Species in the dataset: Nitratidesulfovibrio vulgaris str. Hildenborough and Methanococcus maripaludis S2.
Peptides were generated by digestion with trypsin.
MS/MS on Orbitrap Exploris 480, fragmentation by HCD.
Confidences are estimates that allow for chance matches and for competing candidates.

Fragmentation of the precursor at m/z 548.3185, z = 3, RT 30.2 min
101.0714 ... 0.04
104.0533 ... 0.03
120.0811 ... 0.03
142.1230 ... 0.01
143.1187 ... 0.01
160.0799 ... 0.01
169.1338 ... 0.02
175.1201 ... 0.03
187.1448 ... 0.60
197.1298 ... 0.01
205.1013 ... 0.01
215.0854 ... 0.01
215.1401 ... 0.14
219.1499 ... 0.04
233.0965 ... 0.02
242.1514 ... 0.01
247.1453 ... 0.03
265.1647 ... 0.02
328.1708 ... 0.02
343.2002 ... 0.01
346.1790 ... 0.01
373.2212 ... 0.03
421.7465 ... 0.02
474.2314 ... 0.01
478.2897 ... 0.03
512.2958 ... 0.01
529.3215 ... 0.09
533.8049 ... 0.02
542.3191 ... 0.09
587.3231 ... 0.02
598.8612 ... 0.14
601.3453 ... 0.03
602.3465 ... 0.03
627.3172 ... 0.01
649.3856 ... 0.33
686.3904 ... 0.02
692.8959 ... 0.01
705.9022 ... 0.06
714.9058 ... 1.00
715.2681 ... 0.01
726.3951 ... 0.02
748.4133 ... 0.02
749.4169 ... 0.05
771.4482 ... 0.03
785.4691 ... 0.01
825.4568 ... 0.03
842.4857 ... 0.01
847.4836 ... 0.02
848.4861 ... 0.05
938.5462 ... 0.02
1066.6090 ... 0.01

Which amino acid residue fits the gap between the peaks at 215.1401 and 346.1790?
The residue mass of methionine (M) is 131.0405, which matches the gap of 131.0389.

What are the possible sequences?
- TIMTLQLVVDRPTR (confidence 99%)

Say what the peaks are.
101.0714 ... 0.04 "immonium Q"
104.0533 ... 0.03 "immonium M"
120.0811 ... 0.03 "none"
142.1230 ... 0.01 "none"
143.1187 ... 0.01 "none"
160.0799 ... 0.01 "none"
169.1338 ... 0.02 "none"
175.1201 ... 0.03 "y1"
187.1448 ... 0.60 "a2"
197.1298 ... 0.01 "b2-H2O"
205.1013 ... 0.01 "internal-MT-CO"
215.0854 ... 0.01 "internal-MT-H2O"
215.1401 ... 0.14 "b2"
219.1499 ... 0.04 "none"
233.0965 ... 0.02 "internal-MT"
242.1514 ... 0.01 "internal-LQ"
247.1453 ... 0.03 "none"
265.1647 ... 0.02 "y4++"
328.1708 ... 0.02 "b3-H2O"
343.2002 ... 0.01 "internal-TLQ"
346.1790 ... 0.01 "b3"
373.2212 ... 0.03 "y3"
421.7465 ... 0.02 "y7++"
474.2314 ... 0.01 "none"
478.2897 ... 0.03 "y8++"
512.2958 ... 0.01 "y4-NH3"
529.3215 ... 0.09 "y4"
533.8049 ... 0.02 "y9-NH3++"
542.3191 ... 0.09 "y9++"
587.3231 ... 0.02 "none"
598.8612 ... 0.14 "y10++"
601.3453 ... 0.03 "none"
602.3465 ... 0.03 "none"
627.3172 ... 0.01 "y5-NH3"
649.3856 ... 0.33 "y11++"
686.3904 ... 0.02 "none"
692.8959 ... 0.01 "none"
705.9022 ... 0.06 "y12-H2O++"
714.9058 ... 1.00 "y12++"
715.2681 ... 0.01 "none"
726.3951 ... 0.02 "y6-NH3"
748.4133 ... 0.02 "none"
749.4169 ... 0.05 "none"
771.4482 ... 0.03 "y13++"
785.4691 ... 0.01 "none"
825.4568 ... 0.03 "y7-NH3"
842.4857 ... 0.01 "y7"
847.4836 ... 0.02 "none"
848.4861 ... 0.05 "none"
938.5462 ... 0.02 "y8-NH3"
1066.6090 ... 0.01 "y9-NH3"

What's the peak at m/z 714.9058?
That peak, m/z 714.9058, is y12++: the last 12 residues (MTLQLVVDRPTR), charge 2+.

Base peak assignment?
The identity of the m/z 714.9058 peak is y12++: the last 12 residues (MTLQLVVDRPTR), charge 2+.

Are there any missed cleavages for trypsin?
None present.